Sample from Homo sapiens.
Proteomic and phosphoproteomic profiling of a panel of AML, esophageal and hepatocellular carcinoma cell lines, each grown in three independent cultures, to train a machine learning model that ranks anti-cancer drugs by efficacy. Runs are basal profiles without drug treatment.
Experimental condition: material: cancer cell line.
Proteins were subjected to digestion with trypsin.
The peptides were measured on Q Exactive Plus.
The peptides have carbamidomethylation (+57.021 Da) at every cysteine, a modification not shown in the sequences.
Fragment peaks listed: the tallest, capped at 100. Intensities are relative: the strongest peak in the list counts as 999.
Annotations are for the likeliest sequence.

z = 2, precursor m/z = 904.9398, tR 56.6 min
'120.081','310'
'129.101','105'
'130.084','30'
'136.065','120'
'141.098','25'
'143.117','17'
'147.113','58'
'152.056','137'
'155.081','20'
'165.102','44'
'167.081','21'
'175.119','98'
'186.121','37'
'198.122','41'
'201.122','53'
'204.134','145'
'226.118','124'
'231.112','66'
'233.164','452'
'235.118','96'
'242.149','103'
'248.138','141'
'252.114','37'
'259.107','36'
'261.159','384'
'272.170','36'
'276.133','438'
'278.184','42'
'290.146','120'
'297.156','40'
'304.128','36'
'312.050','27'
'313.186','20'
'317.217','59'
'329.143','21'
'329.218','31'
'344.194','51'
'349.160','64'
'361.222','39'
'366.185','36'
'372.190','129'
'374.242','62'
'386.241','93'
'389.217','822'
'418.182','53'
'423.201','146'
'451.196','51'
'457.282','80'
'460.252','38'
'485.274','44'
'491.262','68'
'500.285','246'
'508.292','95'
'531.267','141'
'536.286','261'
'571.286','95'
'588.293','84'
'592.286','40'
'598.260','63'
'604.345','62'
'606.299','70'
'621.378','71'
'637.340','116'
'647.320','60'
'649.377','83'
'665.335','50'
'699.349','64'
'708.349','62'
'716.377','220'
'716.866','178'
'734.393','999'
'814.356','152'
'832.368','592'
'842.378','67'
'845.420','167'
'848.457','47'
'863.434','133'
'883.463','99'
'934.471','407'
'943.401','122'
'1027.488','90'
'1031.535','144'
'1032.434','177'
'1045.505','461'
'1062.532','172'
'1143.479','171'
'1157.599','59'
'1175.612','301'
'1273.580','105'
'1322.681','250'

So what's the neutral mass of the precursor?
Take the m/z, subtract 1.00728, multiply what remains by 2, and you get 1807.865 Da.

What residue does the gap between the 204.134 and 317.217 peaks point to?
Gap: 113.083 | Match: leucine or isoleucine (L/I) | Residue mass: 113.084

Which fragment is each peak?
120.081 → imm(F)
129.101 → y1-H2O
130.084 → y1-NH3
147.113 → y1
186.121 → y2-H2O
204.134 → y2
233.164 → a2
235.118 → internal PH
242.149 → internal LQ
248.138 → internal FQ-CO
261.159 → b2
276.133 → internal FQ
313.186 → internal LQA
317.217 → y3
329.143 → internal QAE
349.160 → internal PHN
361.222 → a3
372.190 → b3-NH3
386.241 → y4-H3PO4
389.217 → b3
423.201 → internal FQF
460.252 → internal FLQA
500.285 → y5-H3PO4
508.292 → a4
536.286 → b4
598.260 → y5
621.378 → a5
637.340 → y6-H3PO4
649.377 → b5
734.393 → y7-H3PO4
814.356 → y7-H2O
832.368 → y7
848.457 → b7
863.434 → y8-H3PO4
934.471 → y9-H3PO4
943.401 → y8-H2O
1032.434 → y9
1062.532 → y10-H3PO4
1143.479 → y10-NH3
1175.612 → y11-H3PO4
1273.580 → y11
1322.681 → y12-H3PO4

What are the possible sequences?
LFQFLQAEPHNS[+79.9663]LGK, probability 99%

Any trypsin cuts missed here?
No missed cleavages.

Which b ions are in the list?
b2, b3, b4, b5 and b7.

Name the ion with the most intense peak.
For m/z 734.393, the assignment is y7-H3PO4: the last 7 residues (PHNSLGK), charge 1+ after loss of phosphoric acid.

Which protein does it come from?
Enhancer of mRNA-decapping protein 4 (EDC4, Q6P2E9), residues 1369 to 1383.